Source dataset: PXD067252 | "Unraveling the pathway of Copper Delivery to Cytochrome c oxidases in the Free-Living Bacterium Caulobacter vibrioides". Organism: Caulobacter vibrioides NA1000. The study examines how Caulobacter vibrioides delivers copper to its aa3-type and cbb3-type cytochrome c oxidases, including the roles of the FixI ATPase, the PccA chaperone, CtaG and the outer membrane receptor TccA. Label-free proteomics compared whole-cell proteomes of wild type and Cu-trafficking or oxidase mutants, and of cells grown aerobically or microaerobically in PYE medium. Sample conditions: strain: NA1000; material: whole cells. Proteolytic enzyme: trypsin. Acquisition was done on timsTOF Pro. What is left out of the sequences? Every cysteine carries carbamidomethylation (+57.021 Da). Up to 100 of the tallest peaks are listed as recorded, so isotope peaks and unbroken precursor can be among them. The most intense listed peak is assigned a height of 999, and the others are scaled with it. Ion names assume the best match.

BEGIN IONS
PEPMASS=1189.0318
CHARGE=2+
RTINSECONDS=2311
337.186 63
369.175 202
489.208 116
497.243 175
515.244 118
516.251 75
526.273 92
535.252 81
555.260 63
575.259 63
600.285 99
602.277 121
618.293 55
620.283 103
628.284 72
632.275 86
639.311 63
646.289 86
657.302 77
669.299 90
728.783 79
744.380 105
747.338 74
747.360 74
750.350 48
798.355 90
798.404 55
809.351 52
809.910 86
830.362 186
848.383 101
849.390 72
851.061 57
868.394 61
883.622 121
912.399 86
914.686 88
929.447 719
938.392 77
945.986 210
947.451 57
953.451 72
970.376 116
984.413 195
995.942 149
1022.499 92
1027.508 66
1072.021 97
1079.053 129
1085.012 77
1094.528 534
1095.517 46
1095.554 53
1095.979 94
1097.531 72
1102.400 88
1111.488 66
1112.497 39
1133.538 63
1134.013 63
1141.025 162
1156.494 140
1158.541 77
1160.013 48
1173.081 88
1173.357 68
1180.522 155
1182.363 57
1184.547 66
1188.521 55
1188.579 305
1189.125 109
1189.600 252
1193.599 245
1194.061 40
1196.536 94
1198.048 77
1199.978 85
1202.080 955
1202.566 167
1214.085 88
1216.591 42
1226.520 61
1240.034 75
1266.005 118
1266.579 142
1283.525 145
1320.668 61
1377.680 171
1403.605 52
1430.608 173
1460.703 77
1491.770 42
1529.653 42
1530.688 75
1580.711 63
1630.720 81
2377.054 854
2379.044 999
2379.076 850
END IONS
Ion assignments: 555.260: y5; 669.299: y7; 912.399: y9; 1111.488: y12; 1226.520: y13; 1283.525: y14; 1430.608: y15; 1529.653: y16; 1630.720: y17; 995.942: y20(2+); 1095.979: y22(2+); 515.244: b5; 646.289: b6; 747.338: b7; 848.383: b8; 947.451: b9; 1094.528: b10; 1266.579: b12; 1580.711: b16; 369.175: b4-H2O; 497.243: b5-H2O; 628.284: b6-H2O; 830.362: b8-H2O; 929.447: b9-H2O; 1133.538: b11-H2O; 618.293: a6; 1180.522: precursor-NH3(2+); 2377.054: precursor; 516.251: b5 isotope; 849.390: b8 isotope; 1112.497: y12 isotope
First choice: DATVQMTTVFGDGAADQGGGFM(ox)GK, almost certain
Monoisotopic mass: 2376.0362 Da; Explained intensity: 35%; Bonds covered: 14 of 23